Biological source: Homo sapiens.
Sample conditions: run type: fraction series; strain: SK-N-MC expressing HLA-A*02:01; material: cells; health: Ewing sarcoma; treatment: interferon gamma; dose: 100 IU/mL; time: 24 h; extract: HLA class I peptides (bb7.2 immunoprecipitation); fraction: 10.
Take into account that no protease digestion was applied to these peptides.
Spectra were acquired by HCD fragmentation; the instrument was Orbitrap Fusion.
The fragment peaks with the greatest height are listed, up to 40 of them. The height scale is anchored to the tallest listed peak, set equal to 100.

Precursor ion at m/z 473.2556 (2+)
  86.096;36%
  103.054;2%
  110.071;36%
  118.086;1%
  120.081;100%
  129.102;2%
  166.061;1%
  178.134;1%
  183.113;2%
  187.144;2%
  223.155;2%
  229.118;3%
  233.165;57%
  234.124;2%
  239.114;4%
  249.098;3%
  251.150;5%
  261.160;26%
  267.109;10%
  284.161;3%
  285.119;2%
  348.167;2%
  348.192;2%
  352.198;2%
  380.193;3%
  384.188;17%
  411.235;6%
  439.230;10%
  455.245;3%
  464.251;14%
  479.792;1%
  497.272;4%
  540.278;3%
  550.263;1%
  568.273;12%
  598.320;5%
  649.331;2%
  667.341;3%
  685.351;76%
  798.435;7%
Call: FLSTLHEV - secure
Modifications: none | Elemental formula: C44H68N10O13 | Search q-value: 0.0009 | Protein: mRNA-decapping enzyme 1A (DCP1A, Q9NPI6) | Protein's organism: Homo sapiens
Identified fragments: 118.086 -> y1 +V, 384.188 -> y3 +HE, 497.272 -> y4 +L, 598.320 -> y5 +T, 685.351 -> y6 +S, 798.435 -> y7 +L, 261.160 -> b2 +FL, 348.192 -> b3 +S, 229.118 -> y2-H2O, 667.341 -> y6-H2O, 233.165 -> a2, 464.251 -> precursor-H2O++, 223.155 -> int(LH-CO), 239.114 -> int(HE-CO), 249.098 -> int(HE-H2O), 251.150 -> int(LH), 267.109 -> int(HE), 352.198 -> int(TLH), 380.193 -> int(LHE), 439.230 -> int(STLH), 86.096 -> immonium L/I, 110.071 -> immonium H, 120.081 -> immonium F